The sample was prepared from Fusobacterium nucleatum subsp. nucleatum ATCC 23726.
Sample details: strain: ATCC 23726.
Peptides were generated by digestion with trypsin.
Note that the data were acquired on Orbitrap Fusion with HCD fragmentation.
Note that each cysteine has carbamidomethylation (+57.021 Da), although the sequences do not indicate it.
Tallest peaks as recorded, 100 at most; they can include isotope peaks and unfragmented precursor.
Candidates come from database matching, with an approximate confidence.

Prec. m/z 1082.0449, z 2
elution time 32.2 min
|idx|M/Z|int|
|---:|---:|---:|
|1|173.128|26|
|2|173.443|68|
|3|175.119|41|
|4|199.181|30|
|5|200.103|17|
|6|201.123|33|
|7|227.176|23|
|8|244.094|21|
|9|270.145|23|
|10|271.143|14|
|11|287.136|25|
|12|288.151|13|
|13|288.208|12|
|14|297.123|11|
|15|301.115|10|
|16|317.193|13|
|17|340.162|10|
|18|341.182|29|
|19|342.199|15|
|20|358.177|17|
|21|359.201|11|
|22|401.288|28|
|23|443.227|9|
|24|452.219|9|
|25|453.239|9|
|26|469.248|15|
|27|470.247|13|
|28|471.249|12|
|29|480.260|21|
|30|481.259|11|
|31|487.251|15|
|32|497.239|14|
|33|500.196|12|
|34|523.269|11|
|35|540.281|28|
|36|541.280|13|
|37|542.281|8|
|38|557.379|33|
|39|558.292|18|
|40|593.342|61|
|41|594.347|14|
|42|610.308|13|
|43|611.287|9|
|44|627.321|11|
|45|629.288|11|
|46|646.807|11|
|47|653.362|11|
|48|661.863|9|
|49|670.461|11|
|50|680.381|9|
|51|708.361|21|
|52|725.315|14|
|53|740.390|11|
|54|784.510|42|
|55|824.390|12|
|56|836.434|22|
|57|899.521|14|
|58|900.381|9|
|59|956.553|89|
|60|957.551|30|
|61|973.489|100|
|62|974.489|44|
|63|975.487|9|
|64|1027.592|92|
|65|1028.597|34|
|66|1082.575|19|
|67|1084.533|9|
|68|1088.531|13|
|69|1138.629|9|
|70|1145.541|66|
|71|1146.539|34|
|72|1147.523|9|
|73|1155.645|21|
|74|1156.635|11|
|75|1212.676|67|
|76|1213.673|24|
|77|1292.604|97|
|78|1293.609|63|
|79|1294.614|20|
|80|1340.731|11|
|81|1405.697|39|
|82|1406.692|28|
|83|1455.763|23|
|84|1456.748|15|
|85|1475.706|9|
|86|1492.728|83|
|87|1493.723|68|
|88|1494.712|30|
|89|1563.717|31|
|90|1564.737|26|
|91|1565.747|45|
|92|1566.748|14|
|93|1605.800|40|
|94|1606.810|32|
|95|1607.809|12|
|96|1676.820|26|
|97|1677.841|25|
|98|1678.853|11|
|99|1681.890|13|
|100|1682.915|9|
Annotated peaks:
- 175.119: y1 +R
- 317.193: y3 +AA
- 480.260: y4 +Y
- 593.342: y5 +I
- 708.361: y6 +D
- 836.434: y7 +Q
- 973.489: y8 +H
- 1088.531: y9 +D
- 1145.541: y10 +G
- 1292.604: y11 +F
- 646.807: y11(2+)
- 1405.697: y12 +I
- 1492.728: y13 +S
- 1605.800: y14 +L
- 1676.820: y15 +A
- 201.123: b2 +SL
- 288.151: b3 +S
- 487.251: b5 +AQ
- 558.292: b6 +A
- 1475.706: y13-NH3
- 270.145: b3-H2O
- 341.182: b4-H2O
- 469.248: b5-H2O
- 540.281: b6-H2O
- 653.362: b7-H2O
- 740.390: b8-H2O
- 173.128: a2
- 200.103: int. AQ
- 244.094: int. QD
- 287.136: int. SAQ
- 481.259: y4 iso1
- 541.280: b6-H2O iso1
- 542.281: b6-H2O iso2
- 594.347: y5 iso1
- 974.489: y8 iso1
- 975.487: y8 iso2
- 1146.539: y10 iso1
- 1293.609: y11 iso1
- 1294.614: y11 iso2
- 1406.692: y12 iso1
- 1493.723: y13 iso1
- 1606.810: y14 iso1
- 1607.809: y14 iso2
Sequence: SLSAQALSIFGDHQDIYAAR - 0.99
Modifications: none; Calculated monoisotopic mass: 2162.0756 Da; Precursor error: -0.2 ppm; Source protein: Pyruvate:ferredoxin (Flavodoxin) oxidoreductase (nifJ, A0A3P1VZP4); Taxon: Fusobacterium nucleatum; Precursor neutral mass: 2162.075 Da